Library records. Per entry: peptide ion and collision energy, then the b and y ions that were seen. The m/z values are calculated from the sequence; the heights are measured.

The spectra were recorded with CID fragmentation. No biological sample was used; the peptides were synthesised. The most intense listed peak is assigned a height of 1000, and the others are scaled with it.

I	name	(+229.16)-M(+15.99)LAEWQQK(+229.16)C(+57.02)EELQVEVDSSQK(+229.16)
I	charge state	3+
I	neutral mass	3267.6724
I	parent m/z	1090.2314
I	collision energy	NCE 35
m/e | RelativeIntensity | label
:--- | :--- | :---
376.2757 | 20 | y1
504.3343 | 10 | y2
591.3663 | 10 | y3
678.3984 | 80 | y4
690.3694 | 10 | b4
793.4253 | 50 | y5
889.9521 | 20 | b10^2
892.4937 | 40 | y6
954.4734 | 30 | b11^2
1004.5073 | 10 | b6
1011.0154 | 50 | b12^2
1021.5363 | 60 | y7
1069.0642 | 1000 | y14^2
1075.0448 | 30 | b13^2
1120.6047 | 40 | y8
1124.5790 | 50 | b14^2
1132.5658 | 10 | b7
1189.1002 | 40 | b15^2
1238.6344 | 30 | b16^2
1248.6633 | 20 | y9
1290.1625 | 40 | y17^2
1296.1479 | 80 | b17^2
1354.6837 | 20 | y18^2
1361.7474 | 20 | y10
1390.2023 | 20 | y19^2
1446.7443 | 20 | y20^2
1447.2092 | 20 | b20^2
1490.7899 | 10 | y11
$$$$

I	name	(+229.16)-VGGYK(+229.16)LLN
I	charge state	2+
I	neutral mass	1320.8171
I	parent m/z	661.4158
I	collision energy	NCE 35
m/e | RelativeIntensity | label
:--- | :--- | :---
329.2386 | 160 | b1
386.2601 | 50 | b2
443.2816 | 40 | b3
468.7894 | 60 | y6^2
482.3050 | 300 | b5^2
538.8470 | 850 | b6^2
595.3891 | 1000 | b7^2
606.3448 | 60 | b4
716.4868 | 50 | y4
879.5501 | 30 | y5
936.5716 | 40 | y6
963.6028 | 20 | b5
993.5930 | 260 | y7
1076.6869 | 30 | b6
$$$$

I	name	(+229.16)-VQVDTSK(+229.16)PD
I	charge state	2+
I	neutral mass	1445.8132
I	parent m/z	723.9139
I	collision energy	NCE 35
m/e | RelativeIntensity | label
:--- | :--- | :---
231.0975 | 20 | y2
329.2386 | 120 | b1
446.2347 | 20 | y6^2
457.2972 | 150 | b2
495.7689 | 20 | y7^2
556.3656 | 90 | b3
588.3555 | 30 | y3
608.8687 | 1000 | b7^2
657.3951 | 110 | b8^2
671.3926 | 460 | b4
675.3875 | 70 | y4
772.4402 | 30 | b5
776.4351 | 380 | y5
859.4723 | 40 | b6
891.4621 | 140 | y6
990.5305 | 70 | y7
1118.5891 | 100 | y8
$$$$